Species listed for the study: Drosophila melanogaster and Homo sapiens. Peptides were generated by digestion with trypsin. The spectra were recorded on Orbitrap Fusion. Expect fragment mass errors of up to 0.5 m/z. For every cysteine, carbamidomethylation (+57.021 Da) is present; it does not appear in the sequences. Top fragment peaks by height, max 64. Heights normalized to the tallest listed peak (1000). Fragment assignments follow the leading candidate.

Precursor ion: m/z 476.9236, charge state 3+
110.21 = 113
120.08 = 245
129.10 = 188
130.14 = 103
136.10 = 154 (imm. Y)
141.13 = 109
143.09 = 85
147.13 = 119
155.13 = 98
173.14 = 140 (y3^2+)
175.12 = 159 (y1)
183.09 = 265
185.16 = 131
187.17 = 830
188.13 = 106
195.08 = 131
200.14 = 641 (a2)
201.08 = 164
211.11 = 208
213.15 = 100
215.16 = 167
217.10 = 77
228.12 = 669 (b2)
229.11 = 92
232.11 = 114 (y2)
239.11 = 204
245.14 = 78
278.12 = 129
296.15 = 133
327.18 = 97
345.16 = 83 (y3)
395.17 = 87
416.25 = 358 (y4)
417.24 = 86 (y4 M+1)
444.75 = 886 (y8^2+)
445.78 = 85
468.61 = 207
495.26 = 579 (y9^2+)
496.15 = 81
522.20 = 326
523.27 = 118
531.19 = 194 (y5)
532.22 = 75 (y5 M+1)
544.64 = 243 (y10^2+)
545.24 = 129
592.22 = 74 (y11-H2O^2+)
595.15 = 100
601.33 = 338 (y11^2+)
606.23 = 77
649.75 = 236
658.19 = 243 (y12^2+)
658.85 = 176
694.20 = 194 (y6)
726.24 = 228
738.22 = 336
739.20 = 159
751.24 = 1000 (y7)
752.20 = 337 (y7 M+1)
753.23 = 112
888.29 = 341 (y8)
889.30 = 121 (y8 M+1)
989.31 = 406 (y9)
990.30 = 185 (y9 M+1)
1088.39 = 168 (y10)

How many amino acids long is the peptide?
It has 13 residues.

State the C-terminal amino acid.
R (arginine).

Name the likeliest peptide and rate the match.
1) INIVTHGYDAIGR, probability 99%

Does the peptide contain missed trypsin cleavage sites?
Count: 0.